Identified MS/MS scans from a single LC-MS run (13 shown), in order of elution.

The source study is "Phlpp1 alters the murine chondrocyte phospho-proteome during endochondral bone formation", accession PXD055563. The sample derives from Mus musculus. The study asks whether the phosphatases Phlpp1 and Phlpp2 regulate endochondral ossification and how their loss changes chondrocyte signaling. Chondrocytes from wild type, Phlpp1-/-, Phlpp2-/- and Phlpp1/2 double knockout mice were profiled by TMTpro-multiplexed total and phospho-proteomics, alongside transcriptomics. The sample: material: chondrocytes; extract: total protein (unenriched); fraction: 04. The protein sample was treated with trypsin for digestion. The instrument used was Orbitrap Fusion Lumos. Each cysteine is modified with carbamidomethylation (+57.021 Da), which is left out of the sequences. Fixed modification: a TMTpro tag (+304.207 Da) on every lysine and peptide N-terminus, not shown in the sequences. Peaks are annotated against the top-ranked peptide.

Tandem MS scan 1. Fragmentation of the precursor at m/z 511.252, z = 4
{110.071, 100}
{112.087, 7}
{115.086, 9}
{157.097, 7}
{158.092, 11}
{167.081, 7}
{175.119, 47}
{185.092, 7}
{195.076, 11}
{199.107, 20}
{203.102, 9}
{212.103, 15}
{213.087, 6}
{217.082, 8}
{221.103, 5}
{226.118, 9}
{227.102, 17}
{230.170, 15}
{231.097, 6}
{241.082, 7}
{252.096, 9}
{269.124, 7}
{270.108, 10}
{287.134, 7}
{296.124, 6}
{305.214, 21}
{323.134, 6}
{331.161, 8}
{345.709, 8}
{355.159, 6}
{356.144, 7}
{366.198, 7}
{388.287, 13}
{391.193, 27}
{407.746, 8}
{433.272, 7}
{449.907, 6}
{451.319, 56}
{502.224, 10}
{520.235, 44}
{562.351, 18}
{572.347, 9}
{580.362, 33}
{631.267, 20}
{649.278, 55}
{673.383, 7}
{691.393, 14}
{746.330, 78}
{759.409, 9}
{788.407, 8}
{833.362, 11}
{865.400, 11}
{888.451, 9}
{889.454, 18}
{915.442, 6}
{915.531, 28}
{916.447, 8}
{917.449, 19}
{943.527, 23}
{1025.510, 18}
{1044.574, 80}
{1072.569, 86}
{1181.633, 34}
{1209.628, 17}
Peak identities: {"y1+": 175.119, "y3+": 391.193, "y4+": 520.235, "y5+": 649.278, "y6+": 746.330, "y7+": 833.362, "b1+": 433.272, "b4++": 407.746, "b5+": 943.527, "b6+": 1072.569, "b7+": 1209.628, "y1-NH3+": 158.092, "y2-NH3+": 287.134, "y4-H2O+": 502.224, "y5-H2O+": 631.267, "b2-NH3+": 572.347, "a5+": 915.531, "a6+": 1044.574, "a7+": 1181.633, "SP-CO internal": 157.097, "SP-H2O internal": 167.081, "SP internal": 185.092, "PE-CO internal": 199.107, "ES internal": 217.082, "PQ internal": 226.118, "PE internal": 227.102, "PQE internal": 355.159, "PEE internal": 356.144, "immonium H": 110.071, "immonium R-NH3": 112.087, "cleaved tag": 305.214}
Top candidate: QRPQEEHSPEESER, probability 99%
Formula: C77[13C]7H133N25[15N]2O32

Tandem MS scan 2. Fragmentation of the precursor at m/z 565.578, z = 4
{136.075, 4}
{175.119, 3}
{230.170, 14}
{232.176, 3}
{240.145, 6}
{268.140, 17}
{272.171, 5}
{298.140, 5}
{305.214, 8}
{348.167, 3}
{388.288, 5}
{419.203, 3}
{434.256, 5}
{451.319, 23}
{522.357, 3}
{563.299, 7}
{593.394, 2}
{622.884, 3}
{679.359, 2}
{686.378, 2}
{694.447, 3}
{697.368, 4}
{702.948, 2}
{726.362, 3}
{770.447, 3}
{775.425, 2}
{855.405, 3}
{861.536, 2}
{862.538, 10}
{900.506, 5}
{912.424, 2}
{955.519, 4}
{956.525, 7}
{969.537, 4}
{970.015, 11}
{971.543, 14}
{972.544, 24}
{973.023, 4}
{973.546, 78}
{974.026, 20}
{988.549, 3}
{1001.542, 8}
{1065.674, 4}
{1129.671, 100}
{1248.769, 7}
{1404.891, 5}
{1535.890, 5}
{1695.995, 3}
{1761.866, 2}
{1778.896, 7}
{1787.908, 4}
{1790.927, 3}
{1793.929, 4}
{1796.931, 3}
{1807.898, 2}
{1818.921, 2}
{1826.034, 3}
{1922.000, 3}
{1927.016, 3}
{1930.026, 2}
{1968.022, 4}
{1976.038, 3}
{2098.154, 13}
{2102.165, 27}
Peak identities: {"y1+": 175.119, "y2+": 272.171, "y7+": 1404.891, "y7++": 702.948, "y10+": 1826.034, "b1+": 434.256, "b2+": 563.299, "b3+": 726.362, "b4+": 855.405, "b5+": 912.424, "immonium Y": 136.075, "cleaved tag": 305.214}
Top candidate: EEYEGPNKKPR, probability 90%
Formula: C82[13C]21H166N20[15N]6O29

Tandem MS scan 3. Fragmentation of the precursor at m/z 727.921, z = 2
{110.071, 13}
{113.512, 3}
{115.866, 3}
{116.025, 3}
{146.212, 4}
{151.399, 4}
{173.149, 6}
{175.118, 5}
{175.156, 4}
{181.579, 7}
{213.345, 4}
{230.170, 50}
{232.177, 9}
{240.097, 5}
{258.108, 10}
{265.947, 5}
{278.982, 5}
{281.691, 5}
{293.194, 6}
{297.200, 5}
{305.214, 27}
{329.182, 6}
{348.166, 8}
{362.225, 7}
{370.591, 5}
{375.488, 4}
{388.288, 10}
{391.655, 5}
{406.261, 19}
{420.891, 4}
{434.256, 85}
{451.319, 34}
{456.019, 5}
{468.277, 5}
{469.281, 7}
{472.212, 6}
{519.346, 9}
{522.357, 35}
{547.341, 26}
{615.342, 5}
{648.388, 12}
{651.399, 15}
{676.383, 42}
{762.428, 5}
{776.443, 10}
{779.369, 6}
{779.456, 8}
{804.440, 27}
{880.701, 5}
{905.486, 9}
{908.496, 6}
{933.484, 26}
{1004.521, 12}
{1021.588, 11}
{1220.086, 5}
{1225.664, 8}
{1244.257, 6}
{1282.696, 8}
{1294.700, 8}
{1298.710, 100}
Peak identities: {"y1+": 451.319, "y2+": 522.357, "y3+": 651.399, "y4+": 779.456, "y5+": 908.496, "y6+": 1021.588, "b1+": 434.256, "b2+": 547.341, "b3+": 676.383, "b4+": 804.440, "b5+": 933.484, "b6+": 1004.521, "y4-NH3+": 762.428, "a1+": 406.261, "a2+": 519.346, "a3+": 648.388, "a4+": 776.443, "a5+": 905.486, "EQ-H2O internal": 240.097, "EQ internal": 258.108, "cleaved tag": 305.214}
Top candidate: ELEQEAK, probability 99%
Formula: C51[13C]14H109N11[15N]4O21

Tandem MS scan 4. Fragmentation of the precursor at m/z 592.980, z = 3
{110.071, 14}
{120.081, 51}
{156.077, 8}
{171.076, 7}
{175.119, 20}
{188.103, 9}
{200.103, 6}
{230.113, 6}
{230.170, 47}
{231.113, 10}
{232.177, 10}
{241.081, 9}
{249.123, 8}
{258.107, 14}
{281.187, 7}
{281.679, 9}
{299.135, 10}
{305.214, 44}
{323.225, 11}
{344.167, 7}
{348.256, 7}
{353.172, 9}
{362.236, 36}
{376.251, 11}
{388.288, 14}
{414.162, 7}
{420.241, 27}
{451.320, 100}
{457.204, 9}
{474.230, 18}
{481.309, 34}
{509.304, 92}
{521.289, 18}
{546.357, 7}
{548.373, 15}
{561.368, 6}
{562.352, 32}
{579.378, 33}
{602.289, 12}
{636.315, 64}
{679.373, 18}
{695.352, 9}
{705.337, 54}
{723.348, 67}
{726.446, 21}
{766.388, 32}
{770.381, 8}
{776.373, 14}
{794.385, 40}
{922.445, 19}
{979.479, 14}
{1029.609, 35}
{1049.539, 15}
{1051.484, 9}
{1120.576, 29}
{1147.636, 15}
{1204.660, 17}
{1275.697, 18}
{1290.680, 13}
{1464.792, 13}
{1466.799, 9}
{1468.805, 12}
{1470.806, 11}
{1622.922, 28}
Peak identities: {"y1+": 451.320, "y2+": 579.378, "y3+": 726.446, "b1+": 420.241, "b2+": 521.289, "b3+": 636.315, "b4+": 723.348, "b5+": 794.385, "b6+": 922.445, "b7+": 1051.484, "y2-H2O+": 561.368, "y2-NH3+": 562.352, "y2-NH3++": 281.679, "b4-H2O+": 705.337, "b5-H2O+": 776.373, "a4+": 695.352, "a5+": 766.388, "AQ internal": 200.103, "QE-CO internal": 230.113, "QE internal": 258.107, "immonium F": 120.081, "cleaved tag": 305.214}
Top candidate: DTDSAQEFQK, probability 99%
Formula: C64[13C]14H123N15[15N]4O27

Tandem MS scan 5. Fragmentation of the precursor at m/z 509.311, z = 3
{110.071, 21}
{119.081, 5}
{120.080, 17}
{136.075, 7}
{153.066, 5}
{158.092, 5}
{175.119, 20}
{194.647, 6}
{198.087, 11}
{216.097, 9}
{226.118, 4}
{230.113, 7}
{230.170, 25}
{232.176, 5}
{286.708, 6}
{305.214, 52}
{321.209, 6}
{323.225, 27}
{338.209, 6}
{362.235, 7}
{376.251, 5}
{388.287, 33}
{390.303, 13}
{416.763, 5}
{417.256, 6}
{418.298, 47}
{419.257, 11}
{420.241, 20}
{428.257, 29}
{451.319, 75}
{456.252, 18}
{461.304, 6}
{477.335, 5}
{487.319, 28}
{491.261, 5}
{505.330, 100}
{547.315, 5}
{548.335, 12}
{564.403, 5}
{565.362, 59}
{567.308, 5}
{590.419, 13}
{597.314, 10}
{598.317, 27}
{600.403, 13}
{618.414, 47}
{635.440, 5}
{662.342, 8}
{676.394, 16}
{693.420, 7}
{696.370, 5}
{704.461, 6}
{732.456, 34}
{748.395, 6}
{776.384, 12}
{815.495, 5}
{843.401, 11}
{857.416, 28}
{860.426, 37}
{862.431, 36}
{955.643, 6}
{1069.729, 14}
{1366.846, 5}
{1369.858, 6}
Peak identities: {"y1+": 451.319, "y2+": 565.362, "y3+": 693.420, "b1+": 418.298, "b2+": 505.330, "b3+": 618.414, "b4+": 732.456, "y2-NH3+": 548.335, "y3-NH3+": 676.394, "b2-H2O+": 487.319, "b3-H2O+": 600.403, "b5-H2O+": 815.495, "a1+": 390.303, "a2+": 477.335, "a3+": 590.419, "a4+": 704.461, "NT-H2O internal": 198.087, "NT internal": 216.097, "TQ internal": 230.113, "cleaved tag": 305.214}
Top candidate: LSINTQNK, probability 99%
Formula: C54[13C]14H118N14[15N]4O20

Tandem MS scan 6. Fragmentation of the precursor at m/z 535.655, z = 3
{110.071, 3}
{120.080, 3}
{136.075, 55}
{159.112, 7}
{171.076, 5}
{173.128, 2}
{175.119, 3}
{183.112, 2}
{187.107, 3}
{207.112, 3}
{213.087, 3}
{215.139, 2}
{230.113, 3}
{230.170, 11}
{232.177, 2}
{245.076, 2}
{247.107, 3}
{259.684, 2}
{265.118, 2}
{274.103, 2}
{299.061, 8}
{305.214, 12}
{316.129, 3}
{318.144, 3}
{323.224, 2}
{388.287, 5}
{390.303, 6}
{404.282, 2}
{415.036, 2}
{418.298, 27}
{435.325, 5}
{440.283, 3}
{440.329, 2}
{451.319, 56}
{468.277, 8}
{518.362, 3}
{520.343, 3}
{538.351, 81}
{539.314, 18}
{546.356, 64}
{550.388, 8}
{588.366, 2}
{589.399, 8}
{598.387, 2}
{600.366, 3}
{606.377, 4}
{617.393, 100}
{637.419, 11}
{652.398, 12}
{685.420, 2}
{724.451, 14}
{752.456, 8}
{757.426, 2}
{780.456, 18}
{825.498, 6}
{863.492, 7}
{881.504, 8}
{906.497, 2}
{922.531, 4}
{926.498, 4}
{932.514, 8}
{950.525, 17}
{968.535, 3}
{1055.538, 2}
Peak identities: {"y1+": 451.319, "y2+": 538.351, "y3+": 637.419, "y4+": 724.451, "y5+": 825.498, "b1+": 418.298, "b2+": 546.356, "b3+": 617.393, "b4+": 780.456, "b5+": 881.504, "b6+": 968.535, "y2-H2O+": 520.343, "b3-NH3+": 600.366, "b5-H2O+": 863.492, "b6-H2O+": 950.525, "a1+": 390.303, "a2+": 518.362, "a3+": 589.399, "a4+": 752.456, "SV-CO internal": 159.112, "SV internal": 187.107, "YT-H2O internal": 247.107, "YT internal": 265.118, "immonium Y": 136.075, "cleaved tag": 305.214}
Top candidate: LQAYTSVSK, probability 99%
Formula: C60[13C]14H123N13[15N]4O21

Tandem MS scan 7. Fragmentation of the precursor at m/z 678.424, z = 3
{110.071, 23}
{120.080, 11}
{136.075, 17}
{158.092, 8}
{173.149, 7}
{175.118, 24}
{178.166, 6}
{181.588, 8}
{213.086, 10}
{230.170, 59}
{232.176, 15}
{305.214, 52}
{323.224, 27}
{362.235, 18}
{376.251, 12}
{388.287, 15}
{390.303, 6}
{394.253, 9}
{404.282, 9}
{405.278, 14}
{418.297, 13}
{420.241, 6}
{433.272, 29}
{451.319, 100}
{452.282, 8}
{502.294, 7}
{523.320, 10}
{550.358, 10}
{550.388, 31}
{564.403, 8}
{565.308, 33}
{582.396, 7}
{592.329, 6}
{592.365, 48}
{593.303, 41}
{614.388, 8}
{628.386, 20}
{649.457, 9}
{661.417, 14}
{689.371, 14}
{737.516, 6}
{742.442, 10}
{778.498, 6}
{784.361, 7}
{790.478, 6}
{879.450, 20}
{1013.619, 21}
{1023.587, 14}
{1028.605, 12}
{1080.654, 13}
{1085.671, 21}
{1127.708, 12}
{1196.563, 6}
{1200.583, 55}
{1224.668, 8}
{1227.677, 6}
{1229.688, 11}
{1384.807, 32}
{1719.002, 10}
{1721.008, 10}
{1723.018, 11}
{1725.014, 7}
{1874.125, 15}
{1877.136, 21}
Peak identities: {"y1+": 451.319, "y2+": 550.388, "y3+": 649.457, "y4+": 778.498, "b1+": 737.516, "b4+": 1127.708, "b5++": 628.386, "b6+": 1384.807, "b7++": 742.442, "immonium Y": 136.075, "cleaved tag": 305.214}
Top candidate: KYNLQEVVK, probability 99%
Formula: C75[13C]21H160N16[15N]6O24

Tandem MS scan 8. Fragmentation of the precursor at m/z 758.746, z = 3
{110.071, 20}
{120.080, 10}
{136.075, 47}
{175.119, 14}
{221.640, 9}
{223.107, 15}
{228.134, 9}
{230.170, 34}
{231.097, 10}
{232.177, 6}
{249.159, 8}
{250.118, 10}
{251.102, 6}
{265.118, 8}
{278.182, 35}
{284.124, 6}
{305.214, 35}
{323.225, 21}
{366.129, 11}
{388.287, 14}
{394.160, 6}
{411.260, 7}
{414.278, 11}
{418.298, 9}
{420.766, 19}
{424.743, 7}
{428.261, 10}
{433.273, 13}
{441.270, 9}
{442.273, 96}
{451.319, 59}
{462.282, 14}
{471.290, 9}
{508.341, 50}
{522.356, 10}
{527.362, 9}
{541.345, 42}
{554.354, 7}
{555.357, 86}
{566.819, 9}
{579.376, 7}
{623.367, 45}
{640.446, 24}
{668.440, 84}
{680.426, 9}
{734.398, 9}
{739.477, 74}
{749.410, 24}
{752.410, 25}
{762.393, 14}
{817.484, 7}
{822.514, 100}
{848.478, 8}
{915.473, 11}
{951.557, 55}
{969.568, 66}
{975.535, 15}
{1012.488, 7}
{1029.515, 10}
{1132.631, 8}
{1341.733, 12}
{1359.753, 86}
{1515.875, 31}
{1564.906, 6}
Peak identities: {"y1+": 451.319, "y2+": 508.341, "y3+": 623.367, "y4+": 752.410, "y5+": 915.473, "y6+": 1029.515, "b1+": 442.273, "b1++": 221.640, "b2+": 555.357, "b2++": 278.182, "b3+": 668.440, "b4+": 739.477, "b5++": 420.766, "b6+": 969.568, "b7+": 1132.631, "b7++": 566.819, "b9+": 1359.753, "y4-H2O+": 734.398, "y6-NH3+": 1012.488, "b5-H2O+": 822.514, "b6-H2O+": 951.557, "a1+": 414.278, "a2+": 527.362, "a3+": 640.446, "LN internal": 228.134, "TE internal": 231.097, "TEY internal": 394.160, "immonium H": 110.071, "immonium Y": 136.075, "cleaved tag": 305.214}
Top candidate: HIIATEYLNYEDGK, probability 99%
Formula: C91[13C]14H162N20[15N]4O31

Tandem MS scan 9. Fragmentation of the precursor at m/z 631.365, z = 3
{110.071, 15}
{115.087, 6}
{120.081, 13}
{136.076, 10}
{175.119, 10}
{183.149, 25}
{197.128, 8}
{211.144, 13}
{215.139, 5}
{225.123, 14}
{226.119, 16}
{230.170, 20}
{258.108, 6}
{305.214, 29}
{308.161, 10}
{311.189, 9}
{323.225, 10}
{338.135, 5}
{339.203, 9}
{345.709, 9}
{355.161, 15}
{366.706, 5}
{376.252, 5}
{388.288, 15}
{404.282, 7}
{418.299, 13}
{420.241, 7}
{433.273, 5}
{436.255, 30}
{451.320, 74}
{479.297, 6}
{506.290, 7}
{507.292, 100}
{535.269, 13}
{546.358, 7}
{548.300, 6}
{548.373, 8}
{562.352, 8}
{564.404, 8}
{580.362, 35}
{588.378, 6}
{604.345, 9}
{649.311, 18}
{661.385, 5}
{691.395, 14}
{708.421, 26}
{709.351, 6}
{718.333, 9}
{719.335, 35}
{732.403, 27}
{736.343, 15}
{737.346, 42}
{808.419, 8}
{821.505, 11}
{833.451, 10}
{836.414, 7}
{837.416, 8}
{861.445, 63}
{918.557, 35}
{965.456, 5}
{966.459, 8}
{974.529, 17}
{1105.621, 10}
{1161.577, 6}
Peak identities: {"y1+": 451.320, "y2+": 580.362, "y3+": 708.421, "y4+": 821.505, "y5+": 918.557, "b1+": 436.255, "b2+": 507.292, "b3+": 604.345, "b4+": 732.403, "b5+": 861.445, "b6+": 974.529, "y2-H2O+": 562.352, "y3-NH3+": 691.395, "y3-H2O++": 345.709, "a2+": 479.297, "a5+": 833.451, "LP-CO internal": 183.149, "LP internal": 211.144, "PQ internal": 226.119, "QE internal": 258.108, "PLQ internal": 339.203, "PQE internal": 355.161, "cleaved tag": 305.214}
Top candidate: MAPQELPLQEK, probability 99%
Formula: C72[13C]14H144N16[15N]4O24S

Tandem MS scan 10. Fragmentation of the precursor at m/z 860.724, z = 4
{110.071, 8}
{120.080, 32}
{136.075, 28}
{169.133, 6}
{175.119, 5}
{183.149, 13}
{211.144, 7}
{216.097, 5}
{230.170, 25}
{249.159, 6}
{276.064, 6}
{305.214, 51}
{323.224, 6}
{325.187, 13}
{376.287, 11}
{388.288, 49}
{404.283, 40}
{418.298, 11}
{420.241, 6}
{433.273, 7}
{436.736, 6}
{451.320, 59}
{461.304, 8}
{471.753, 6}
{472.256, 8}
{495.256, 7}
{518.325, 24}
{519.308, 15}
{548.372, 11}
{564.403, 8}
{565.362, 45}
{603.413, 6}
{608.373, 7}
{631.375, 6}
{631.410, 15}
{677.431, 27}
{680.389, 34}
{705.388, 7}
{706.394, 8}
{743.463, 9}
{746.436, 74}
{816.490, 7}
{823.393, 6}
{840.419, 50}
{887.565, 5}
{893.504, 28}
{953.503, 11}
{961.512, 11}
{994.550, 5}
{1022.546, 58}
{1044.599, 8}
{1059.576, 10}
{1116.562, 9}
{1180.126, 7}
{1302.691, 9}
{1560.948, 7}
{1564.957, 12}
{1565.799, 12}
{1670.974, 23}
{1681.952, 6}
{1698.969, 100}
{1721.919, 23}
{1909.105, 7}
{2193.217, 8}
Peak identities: {"y1+": 451.320, "y2+": 565.362, "y3+": 680.389, "y4+": 840.419, "y5+": 953.503, "y6+": 1116.562, "b1+": 404.283, "b2+": 518.325, "b3+": 631.410, "b4+": 746.436, "b5+": 893.504, "b6+": 1022.546, "b9+": 1698.969, "b11+": 1909.105, "y4-NH3+": 823.393, "b9-NH3+": 1681.952, "b14-H2O+": 2193.217, "a1+": 376.287, "a3+": 603.413, "a6+": 994.550, "a9+": 1670.974, "PI-CO internal": 183.149, "PI internal": 211.144, "NT internal": 216.097, "CD internal": 276.064, "PIN internal": 325.187, "PFK internal": 677.431, "PFKPI internal": 887.565, "immonium F": 120.080, "immonium Y": 136.075, "cleaved tag": 305.214}
Top candidate: VNIDFEPFKPINTSLYLCDNK, probability 99%
Formula: C139[13C]21H250N30[15N]6O44S

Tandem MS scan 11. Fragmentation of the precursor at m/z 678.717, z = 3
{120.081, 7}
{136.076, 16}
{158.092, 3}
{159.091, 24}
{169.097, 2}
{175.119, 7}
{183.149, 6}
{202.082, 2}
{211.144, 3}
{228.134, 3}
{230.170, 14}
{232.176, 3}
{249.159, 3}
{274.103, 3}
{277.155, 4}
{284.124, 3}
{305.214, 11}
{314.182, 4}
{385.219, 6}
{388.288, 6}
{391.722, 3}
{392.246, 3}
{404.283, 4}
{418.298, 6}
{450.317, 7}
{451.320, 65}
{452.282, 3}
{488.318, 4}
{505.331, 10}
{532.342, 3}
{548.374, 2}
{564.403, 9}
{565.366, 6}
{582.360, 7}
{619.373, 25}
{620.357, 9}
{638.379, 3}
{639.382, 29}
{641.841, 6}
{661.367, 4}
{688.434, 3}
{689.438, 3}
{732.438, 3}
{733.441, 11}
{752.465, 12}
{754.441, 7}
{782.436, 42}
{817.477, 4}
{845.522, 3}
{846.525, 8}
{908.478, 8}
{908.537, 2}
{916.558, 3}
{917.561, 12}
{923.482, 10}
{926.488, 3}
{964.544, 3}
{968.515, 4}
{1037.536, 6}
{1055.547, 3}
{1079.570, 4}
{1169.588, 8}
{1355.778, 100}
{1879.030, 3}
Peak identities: {"y1+": 451.320, "y2+": 582.360, "y3+": 639.382, "y4+": 752.465, "b1+": 392.246, "b2+": 505.331, "b3+": 619.373, "b4+": 782.436, "b5+": 968.515, "b6+": 1055.547, "b7+": 1169.588, "b6-H2O+": 1037.536, "a4+": 754.441, "SN internal": 202.082, "LN internal": 228.134, "immonium Y": 136.076, "immonium W": 159.091, "cleaved tag": 305.214}
Top candidate: SLNYWSNLLGMK, probability 99%
Formula: C81[13C]14H150N18[15N]4O24S

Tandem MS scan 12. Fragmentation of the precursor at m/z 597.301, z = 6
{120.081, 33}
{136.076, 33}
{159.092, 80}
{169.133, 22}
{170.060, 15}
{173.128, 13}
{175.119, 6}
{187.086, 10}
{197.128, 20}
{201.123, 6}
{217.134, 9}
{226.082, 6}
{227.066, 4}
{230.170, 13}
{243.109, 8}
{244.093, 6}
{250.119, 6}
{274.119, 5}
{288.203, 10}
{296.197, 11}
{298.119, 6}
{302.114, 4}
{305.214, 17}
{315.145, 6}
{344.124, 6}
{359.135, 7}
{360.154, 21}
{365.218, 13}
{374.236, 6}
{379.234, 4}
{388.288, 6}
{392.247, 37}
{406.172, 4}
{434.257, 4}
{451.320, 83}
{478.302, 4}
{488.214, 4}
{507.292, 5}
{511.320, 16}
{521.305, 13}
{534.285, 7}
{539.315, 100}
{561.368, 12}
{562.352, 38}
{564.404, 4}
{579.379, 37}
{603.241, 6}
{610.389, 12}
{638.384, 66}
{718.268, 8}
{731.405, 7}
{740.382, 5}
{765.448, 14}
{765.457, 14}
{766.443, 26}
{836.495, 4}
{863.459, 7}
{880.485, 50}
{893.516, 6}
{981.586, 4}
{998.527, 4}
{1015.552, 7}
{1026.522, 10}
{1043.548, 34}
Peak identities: {"y1+": 451.320, "y2+": 579.379, "y3+": 765.457, "y4+": 836.495, "y5+": 893.516, "b1+": 392.247, "b2+": 539.315, "b3+": 638.384, "b4+": 766.443, "b5+": 880.485, "b6+": 1043.548, "y2-H2O+": 561.368, "y2-NH3+": 562.352, "b2-H2O+": 521.305, "b5-NH3+": 863.459, "b6-NH3+": 1026.522, "a2+": 511.320, "a3+": 610.389, "a6+": 1015.552, "PV-CO internal": 169.133, "SI-CO internal": 173.128, "PV internal": 197.128, "SI internal": 201.123, "QN internal": 243.109, "DQ internal": 244.093, "DW-CO internal": 274.119, "PVV internal": 296.197, "DW internal": 302.114, "WQ internal": 315.145, "DWG internal": 359.135, "DPF internal": 360.154, "QNY internal": 406.172, "PFDQ internal": 488.214, "PFDQD internal": 603.241, "PFDQDD internal": 718.268, "immonium F": 120.081, "immonium Y": 136.076, "immonium W": 159.092, "cleaved tag": 305.214}
Top candidate: SFVQNYPVVSIEDPFDQDDWGAWQK, probability 90%
Formula: C153[13C]14H238N34[15N]4O49

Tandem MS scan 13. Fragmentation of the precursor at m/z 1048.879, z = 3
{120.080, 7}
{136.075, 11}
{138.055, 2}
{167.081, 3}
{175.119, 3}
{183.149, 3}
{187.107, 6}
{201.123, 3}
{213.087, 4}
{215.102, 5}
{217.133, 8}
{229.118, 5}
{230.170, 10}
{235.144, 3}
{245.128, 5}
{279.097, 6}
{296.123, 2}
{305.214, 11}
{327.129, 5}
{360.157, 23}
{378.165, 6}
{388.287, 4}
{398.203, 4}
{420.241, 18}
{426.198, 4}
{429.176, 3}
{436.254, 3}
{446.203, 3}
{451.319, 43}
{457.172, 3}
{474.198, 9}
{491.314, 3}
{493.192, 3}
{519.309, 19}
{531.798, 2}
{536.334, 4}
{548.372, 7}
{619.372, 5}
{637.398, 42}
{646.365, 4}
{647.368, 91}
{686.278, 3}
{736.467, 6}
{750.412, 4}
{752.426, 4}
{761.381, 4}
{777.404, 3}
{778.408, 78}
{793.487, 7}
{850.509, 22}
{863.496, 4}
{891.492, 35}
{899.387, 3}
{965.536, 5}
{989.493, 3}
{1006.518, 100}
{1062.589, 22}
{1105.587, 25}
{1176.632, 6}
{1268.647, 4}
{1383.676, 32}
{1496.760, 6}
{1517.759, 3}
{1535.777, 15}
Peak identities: {"y1+": 451.319, "y2+": 637.398, "y3+": 736.467, "y4+": 793.487, "y5+": 850.509, "y6+": 965.536, "y7+": 1062.589, "y7++": 531.798, "y8+": 1176.632, "y11+": 1535.777, "b1+": 420.241, "b2+": 519.309, "b3+": 647.368, "b4+": 778.408, "b5+": 891.492, "b6+": 1006.518, "b7+": 1105.587, "b8+": 1268.647, "b9+": 1383.676, "b10+": 1496.760, "y11-H2O+": 1517.759, "b4-NH3+": 761.381, "b6-NH3+": 989.493, "a2+": 491.314, "a3+": 619.372, "a4+": 750.412, "a5+": 863.496, "DV-CO internal": 187.107, "LD-CO internal": 201.123, "PD internal": 213.087, "DV internal": 215.102, "PF-CO internal": 217.133, "LD internal": 229.118, "PF internal": 245.128, "YD internal": 279.097, "DNP internal": 327.129, "MLD internal": 360.157, "DVY internal": 378.165, "PDGGV internal": 426.198, "PFDN internal": 474.198, "DVYD internal": 493.192, "PFDNPD internal": 686.278, "immonium F": 120.080, "immonium Y": 136.075, "cleaved tag": 305.214}
Top candidate: DVQMLDVYDLIPFDNPDGGVWK, probability 99%
Formula: C132[13C]14H220N28[15N]4O42S